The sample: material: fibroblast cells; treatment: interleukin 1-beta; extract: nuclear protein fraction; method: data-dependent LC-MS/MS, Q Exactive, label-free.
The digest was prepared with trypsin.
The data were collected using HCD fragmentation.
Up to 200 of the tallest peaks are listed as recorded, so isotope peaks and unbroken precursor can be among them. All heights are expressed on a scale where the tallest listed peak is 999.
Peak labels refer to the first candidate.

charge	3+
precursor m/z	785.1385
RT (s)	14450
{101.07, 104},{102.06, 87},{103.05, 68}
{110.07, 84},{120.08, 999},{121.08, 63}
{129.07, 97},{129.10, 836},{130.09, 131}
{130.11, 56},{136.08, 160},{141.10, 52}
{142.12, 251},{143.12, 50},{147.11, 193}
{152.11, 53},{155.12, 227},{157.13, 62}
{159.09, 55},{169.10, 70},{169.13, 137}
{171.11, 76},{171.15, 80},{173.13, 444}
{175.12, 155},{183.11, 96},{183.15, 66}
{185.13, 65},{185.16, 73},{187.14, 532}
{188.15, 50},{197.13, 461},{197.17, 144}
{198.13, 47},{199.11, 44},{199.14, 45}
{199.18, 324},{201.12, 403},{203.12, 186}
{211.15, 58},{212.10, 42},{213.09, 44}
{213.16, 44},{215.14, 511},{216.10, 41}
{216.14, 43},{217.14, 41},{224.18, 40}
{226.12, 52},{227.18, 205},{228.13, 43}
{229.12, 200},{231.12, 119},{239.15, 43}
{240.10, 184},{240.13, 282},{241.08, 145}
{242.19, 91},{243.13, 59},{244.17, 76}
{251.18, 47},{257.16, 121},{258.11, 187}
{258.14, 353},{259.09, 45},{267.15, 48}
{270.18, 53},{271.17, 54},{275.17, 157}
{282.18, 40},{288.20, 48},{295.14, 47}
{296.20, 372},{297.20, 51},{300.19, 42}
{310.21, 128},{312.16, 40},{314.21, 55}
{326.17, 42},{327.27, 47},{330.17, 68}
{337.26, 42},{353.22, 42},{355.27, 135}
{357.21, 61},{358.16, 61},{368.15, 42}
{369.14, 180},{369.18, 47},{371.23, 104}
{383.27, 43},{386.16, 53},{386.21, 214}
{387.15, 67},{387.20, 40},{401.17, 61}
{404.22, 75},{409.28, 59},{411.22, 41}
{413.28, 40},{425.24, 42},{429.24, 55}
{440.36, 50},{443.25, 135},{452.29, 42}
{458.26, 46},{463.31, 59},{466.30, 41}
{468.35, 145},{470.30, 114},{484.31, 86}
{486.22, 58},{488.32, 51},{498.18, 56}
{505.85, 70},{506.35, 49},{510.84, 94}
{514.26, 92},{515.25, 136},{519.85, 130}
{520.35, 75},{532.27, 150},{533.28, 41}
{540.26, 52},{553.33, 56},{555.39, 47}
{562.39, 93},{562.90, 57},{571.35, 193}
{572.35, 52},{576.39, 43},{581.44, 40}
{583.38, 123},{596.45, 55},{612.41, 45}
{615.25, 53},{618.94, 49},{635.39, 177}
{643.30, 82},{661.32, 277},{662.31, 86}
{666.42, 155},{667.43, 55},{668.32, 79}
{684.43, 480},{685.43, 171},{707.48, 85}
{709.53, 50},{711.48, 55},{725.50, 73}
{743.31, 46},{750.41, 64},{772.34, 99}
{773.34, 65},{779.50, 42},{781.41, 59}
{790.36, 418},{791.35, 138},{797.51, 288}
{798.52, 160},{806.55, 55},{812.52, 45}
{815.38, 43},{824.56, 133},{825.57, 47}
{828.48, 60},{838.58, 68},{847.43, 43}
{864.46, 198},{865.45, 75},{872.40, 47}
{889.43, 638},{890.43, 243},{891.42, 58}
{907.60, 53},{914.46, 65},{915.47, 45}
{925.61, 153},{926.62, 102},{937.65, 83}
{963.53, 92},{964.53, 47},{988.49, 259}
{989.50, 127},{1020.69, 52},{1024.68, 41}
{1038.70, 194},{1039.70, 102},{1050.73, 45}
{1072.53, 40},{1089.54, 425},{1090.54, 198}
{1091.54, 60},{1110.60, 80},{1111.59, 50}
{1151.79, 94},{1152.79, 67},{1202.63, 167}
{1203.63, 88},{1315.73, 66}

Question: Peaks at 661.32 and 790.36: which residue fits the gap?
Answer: Gap 129.04: glutamate (E), residue mass 129.04.

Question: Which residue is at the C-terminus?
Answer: K, lysine.

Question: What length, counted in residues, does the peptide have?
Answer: Peptide length = 20 residues.

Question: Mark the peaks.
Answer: 147.11 (y1) | 275.17 (y2) | 404.22 (y3) | 532.27 (y4) | 661.32 (y5) | 790.36 (y6) | 889.43 (y7) | 988.49 (y8) | 1089.54 (y9) | 1202.63 (y10) | 215.14 (b2) | 314.21 (b3) | 443.25 (b4) | 571.35 (b5) | 684.43 (b6) | 797.51 (b7) | 925.61 (b8) | 463.31 (b8(2+)) | 1038.70 (b9) | 519.85 (b9(2+)) | 1151.79 (b10) | 576.39 (b10(2+)) | 129.10 (y1-H2O) | 130.09 (y1-NH3) | 257.16 (y2-H2O) | 258.14 (y2-NH3) | 386.21 (y3-H2O) | 514.26 (y4-H2O) | 515.25 (y4-NH3) | 643.30 (y5-H2O) | 772.34 (y6-H2O) | 872.40 (y7-NH3) | 197.13 (b2-H2O) | 296.20 (b3-H2O) | 425.24 (b4-H2O) | 553.33 (b5-H2O) | 666.42 (b6-H2O) | 779.50 (b7-H2O) | 907.60 (b8-H2O) | 510.84 (b9-H2O(2+)) | 187.14 (a2) | 171.15 (internal VV-CO) | 173.13 (internal TV-CO) | 183.11 (internal TV-H2O) | 199.14 (internal VV) | 199.18 (internal II-CO) | 201.12 (internal TV) | 227.18 (internal II) | 229.12 (internal VE) | 240.10 (internal EQ-H2O) | 241.08 (internal EE-H2O) | 242.19 (internal KI) | 258.11 (internal EQ) | 259.09 (internal EE) | 282.18 (internal TVV-H2O) | 300.19 (internal TVV) | 312.16 (internal TVE-H2O) | 330.17 (internal TVE) | 353.22 (internal EKI-H2O) | 355.27 (internal KII) | 357.21 (internal VEK) | 358.16 (internal VEE) | 368.15 (internal QEQ-H2O) | 369.14 (internal EEQ-H2O) | 371.23 (internal EKI) | 386.16 (internal QEQ) | 387.15 (internal EEQ) | 413.28 (internal ITVV) | 429.24 (internal TVVE) | 458.26 (internal TVEK) | 468.35 (internal IIKI) | 470.30 (internal VEKI) | 484.31 (internal EKII) | 101.07 (imm. Q) | 102.06 (imm. E) | 130.11 (y1-H2O+i) | 188.15 (a2+i) | 198.13 (b2-H2O+i) | 216.14 (b2+i) | 297.20 (b3-H2O+i) | 520.35 (b9(2+)+i) | 533.28 (y4+i) | 572.35 (b5+i) | 685.43 (b6+i) | 798.52 (b7+i) | 890.43 (y7+i) | 891.42 (y7+2i) | 926.62 (b8+i) | 989.50 (y8+i) | 1039.70 (b9+i) | 1090.54 (y9+i) | 1091.54 (y9+2i) | 1152.79 (b10+i) | 1203.63 (y10+i)

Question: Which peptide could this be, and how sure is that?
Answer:
1. ITVEKIIKIIITVVEEQEQK - high